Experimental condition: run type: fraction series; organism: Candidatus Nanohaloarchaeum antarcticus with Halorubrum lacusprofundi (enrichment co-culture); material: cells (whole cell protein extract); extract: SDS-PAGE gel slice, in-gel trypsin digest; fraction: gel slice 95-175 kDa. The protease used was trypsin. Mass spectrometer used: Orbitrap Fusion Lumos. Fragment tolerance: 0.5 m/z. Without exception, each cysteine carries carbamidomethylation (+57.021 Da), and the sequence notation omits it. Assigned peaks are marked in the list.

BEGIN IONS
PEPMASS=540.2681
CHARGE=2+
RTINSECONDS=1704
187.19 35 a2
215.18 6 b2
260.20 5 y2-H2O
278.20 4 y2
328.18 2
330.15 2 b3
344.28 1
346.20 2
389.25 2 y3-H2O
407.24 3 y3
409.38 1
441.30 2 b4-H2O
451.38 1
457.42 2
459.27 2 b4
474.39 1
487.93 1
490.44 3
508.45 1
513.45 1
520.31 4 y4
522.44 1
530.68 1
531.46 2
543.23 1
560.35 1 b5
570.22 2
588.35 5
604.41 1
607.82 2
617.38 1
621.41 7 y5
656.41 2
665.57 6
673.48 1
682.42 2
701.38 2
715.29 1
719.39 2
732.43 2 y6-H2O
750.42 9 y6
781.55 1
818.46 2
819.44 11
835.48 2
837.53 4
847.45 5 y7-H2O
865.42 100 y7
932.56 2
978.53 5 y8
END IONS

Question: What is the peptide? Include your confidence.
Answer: TIDETLEMK (confidence 99%)